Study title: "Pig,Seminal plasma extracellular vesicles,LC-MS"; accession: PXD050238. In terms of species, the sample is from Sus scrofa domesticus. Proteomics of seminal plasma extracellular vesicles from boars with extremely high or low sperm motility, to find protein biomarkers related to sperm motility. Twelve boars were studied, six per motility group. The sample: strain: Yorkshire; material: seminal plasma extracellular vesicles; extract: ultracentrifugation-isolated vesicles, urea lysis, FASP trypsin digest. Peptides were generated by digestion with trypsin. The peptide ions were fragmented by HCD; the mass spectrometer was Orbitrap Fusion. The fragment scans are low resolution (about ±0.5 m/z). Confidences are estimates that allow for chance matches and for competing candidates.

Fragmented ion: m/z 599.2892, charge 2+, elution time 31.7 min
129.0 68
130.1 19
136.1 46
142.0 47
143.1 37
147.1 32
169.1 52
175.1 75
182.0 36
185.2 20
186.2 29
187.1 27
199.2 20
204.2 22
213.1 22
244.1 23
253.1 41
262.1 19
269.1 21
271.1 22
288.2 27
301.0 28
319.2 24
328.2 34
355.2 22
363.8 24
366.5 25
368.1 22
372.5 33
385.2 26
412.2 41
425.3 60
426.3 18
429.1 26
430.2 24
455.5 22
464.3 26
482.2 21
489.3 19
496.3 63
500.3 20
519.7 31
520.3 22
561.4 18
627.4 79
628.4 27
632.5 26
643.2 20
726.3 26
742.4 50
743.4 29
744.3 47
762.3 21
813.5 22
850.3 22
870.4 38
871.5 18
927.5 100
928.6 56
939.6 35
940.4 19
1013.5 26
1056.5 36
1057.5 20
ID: (ac)-VEGGADMAHLR, 0.99
Modifications: acetylation on the N-terminus
Chemical formula: C49H80N16O17S
Calculated monoisotopic mass: 1196.5608 Da
Mass error: +2.5 ppm
Matched intensity: 44%
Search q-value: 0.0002
Matched peaks:
* 175.1 = y1
* 288.2 = y2
* 425.3 = y3
* 496.3 = y4
* 627.4 = y5
* 742.4 = y6
* 813.5 = y7
* 870.4 = y8
* 927.5 = y9
* 464.3 = y9²⁺
* 1056.5 = y10
* 142.0 = b1
* 271.1 = b2
* 328.2 = b3
* 385.2 = b4
* 253.1 = b2-H2O
* 426.3 = y3+i
* 628.4 = y5+i
* 743.4 = y6+i
* 871.5 = y8+i
* 928.6 = y9+i
* 1057.5 = y10+i